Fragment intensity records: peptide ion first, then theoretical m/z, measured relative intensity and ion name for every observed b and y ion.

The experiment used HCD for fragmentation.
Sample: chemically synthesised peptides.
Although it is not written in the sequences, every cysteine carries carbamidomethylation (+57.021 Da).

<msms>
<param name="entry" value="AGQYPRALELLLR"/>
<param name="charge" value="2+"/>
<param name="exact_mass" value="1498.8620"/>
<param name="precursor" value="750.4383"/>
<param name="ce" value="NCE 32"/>
<productMz>129.066 175.119 257.124 288.203 401.287 420.188 493.756 514.371 540.848 550.298 606.840 622.380 673.342 686.409 756.498 827.535 857.463 986.505 1099.589 1212.674 1325.758</productMz>
<int>4 100 69 10 5 12 11 64 22 17 3 5 12 10 11 29 3 82 46 53 57</int>
<ion>"b2" "y1" "b3" "y2" "y3" "b4" "b9++" "y4" "y9++" "b10++" "b11++" "y10++" "b6" "y11++" "y6" "y7" "b8" "b9" "b10" "b11" "b12"</ion>
</msms>

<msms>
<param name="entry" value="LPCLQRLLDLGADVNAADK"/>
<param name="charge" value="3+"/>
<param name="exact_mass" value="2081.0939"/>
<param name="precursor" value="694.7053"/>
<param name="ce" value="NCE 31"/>
<productMz>147.113 211.144 262.140 333.177 371.175 384.713 404.214 441.255 497.797 518.257 555.310 611.852 617.325 640.363 732.352 733.395 735.899 768.419 799.928 803.389 856.471 860.411 881.503 936.486 973.495 985.012 1088.522 1109.614</productMz>
<int>33 38 31 23 27 29 13 38 12 29 67 4 38 6 33 21 6 6 31 27 58 94 15 100 37 50 21 25</int>
<ion>"y1" "b2" "y2" "y3" "b3" "b6++" "y4" "b7++" "b8++" "y5" "b9++" "b10++" "y6" "b11++" "y7" "b13++" "y14++" "b6" "y15++" "y8" "y16++" "y9" "b7" "y17++" "y10" "y18++" "y11" "b9"</ion>
</msms>

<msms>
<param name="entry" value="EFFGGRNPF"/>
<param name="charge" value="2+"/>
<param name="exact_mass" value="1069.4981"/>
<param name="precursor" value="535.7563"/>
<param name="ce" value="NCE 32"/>
<productMz>166.086 263.139 267.145 277.118 377.182 397.701 453.217 590.305 647.326 794.394 808.374 941.463</productMz>
<int>18 24 6 16 2 8 2 19 100 85 6 3</int>
<ion>"y1" "y2" "y4++" "b2" "y3" "y7++" "b8++" "y5" "y6" "y7" "b7" "y8"</ion>
</msms>

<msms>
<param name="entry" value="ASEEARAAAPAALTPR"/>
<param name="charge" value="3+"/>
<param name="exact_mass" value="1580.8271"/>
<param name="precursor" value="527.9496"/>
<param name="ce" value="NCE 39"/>
<productMz>159.076 175.119 272.172 288.119 322.654 358.172 363.219 373.219 393.691 417.162 429.209 477.736 486.303 488.199 547.825 557.341 583.344 628.378 644.300 647.865 712.386 715.337 725.430 755.902 786.374 796.468 857.411 867.505 938.542 954.464 1025.501 1096.538</productMz>
<int>16 19 26 2 3 4 26 29 4 2 1 4 40 1 2 100 27 95 14 27 32 19 71 28 47 9 70 5 7 3 7 5</int>
<ion>"b2" "y1" "y2" "b3" "b6++" "b7++" "y7++" "y3" "b8++" "b4" "b9++" "b10++" "y4" "b5" "y11++" "y5" "y12++" "y6" "b6" "y13++" "y14++" "b7" "y7" "y15++" "b8" "y8" "b9" "y9" "y10" "b10" "b11" "b12"</ion>
</msms>

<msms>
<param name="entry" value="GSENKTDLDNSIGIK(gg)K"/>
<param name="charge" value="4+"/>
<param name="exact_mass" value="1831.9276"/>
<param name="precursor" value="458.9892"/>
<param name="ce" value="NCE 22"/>
<productMz>145.061 147.113 251.671 280.182 336.724 366.662 367.880 380.240 389.251 437.261 480.717 494.775 502.335 520.618 537.739 551.317 559.356 563.632 581.255 592.643 608.830 617.289 672.440 732.316 759.472 845.400 960.427 1074.470</productMz>
<int>8 2 4 6 3 2 1 1 10 2 4 5 13 3 11 2 100 5 30 2 1 1 7 6 2 2 4 1</int>
<ion>"b2" "y1" "y3++" "y4++" "y5++" "b7++" "y9+++" "y6++" "y2" "y7++" "b9++" "y8++" "y3" "y13+++" "b10++" "y9++" "y4" "y14+++" "b11++" "y15+++" "y10++" "b6" "y5" "b7" "y6" "b8" "b9" "b10"</ion>
</msms>

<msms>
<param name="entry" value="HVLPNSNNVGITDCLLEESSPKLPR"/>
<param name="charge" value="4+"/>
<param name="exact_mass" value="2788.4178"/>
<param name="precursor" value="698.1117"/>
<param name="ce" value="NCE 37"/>
<productMz>175.119 224.139 237.135 272.172 281.161 305.705 324.677 350.219 381.698 385.256 438.720 447.271 488.254 515.264 521.780 561.314 578.322 610.404 634.864 648.346 697.436 714.879 762.389 772.393 784.468 822.917 876.432 879.459 907.969 913.510 957.504 1032.522 1042.553 1155.637 1268.721 1428.752 1543.778 1644.826</productMz>
<int>34 5 42 80 4 6 6 87 5 20 35 5 14 10 12 36 19 58 9 17 35 14 28 10 61 22 66 5 27 67 4 18 100 78 21 12 7 4</int>
<ion>"y1" "b4++" "b2" "y2" "b5++" "y5++" "b6++" "b3" "b7++" "y3" "b8++" "b4" "b9++" "y13+++" "y9++" "b5" "y10++" "y5" "y11++" "b6" "y6" "y12++" "b7" "y13++" "y7" "y14++" "b8" "y15++" "y16++" "y8" "y17++" "b10" "y9" "y10" "y11" "y12" "y13" "y14"</ion>
</msms>

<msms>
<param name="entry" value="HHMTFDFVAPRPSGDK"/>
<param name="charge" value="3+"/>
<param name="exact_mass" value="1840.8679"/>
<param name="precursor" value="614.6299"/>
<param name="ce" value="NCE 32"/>
<productMz>138.066 147.113 254.110 262.140 275.125 319.161 327.644 378.704 385.158 406.166 414.222 458.692 463.756 503.246 507.213 508.226 537.291 592.271 594.804 654.282 659.347 668.338 670.322 718.848 756.400 769.309 784.382 790.875 827.437 848.388 852.912 916.377 926.505 1015.445 1073.574 1086.483 1188.601 1335.669 1436.717 1567.757</productMz>
<int>3 25 1 5 95 3 1 16 34 9 21 16 9 12 7 6 31 2 6 4 5 13 2 20 100 51 34 2 95 12 17 40 34 7 16 3 13 7 5 1</int>
<ion>"b2++" "y1" "b4++" "y2" "b2" "y3" "b5++" "y7++" "b6++" "b3" "y8++" "b7++" "y9++" "y5" "b4" "b8++" "y10++" "b10++" "y11++" "b5" "y6" "y12++" "b11++" "b12++" "y7" "b6" "y14++" "b14++" "y8" "b15++" "y15++" "b7" "y9" "b8" "y10" "b9" "y11" "y12" "y13" "y14"</ion>
</msms>

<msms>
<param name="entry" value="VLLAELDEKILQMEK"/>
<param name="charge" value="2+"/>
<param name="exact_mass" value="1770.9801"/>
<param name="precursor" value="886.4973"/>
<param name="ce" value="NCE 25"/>
<productMz>147.113 213.160 276.155 326.244 397.281 407.196 526.324 535.254 639.408 648.339 688.361 723.879 754.435 761.423 780.421 836.963 883.477 889.518 1011.572 1018.560 1124.656 1133.587 1237.740 1246.671 1365.799 1375.714 1446.751 1559.835</productMz>
<int>18 55 18 36 18 36 36 27 18 27 9 45 18 18 100 27 18 18 9 27 27 55 18 45 9 36 27 18</int>
<ion>"y1" "b2" "y2" "b3" "b4" "y3" "b5" "y4" "b6" "y5" "y11++" "y12++" "b7" "y6" "y13++" "y14++" "b8" "y7" "b9" "y8" "b10" "y9" "b11" "y10" "b12" "y11" "y12" "y13"</ion>
</msms>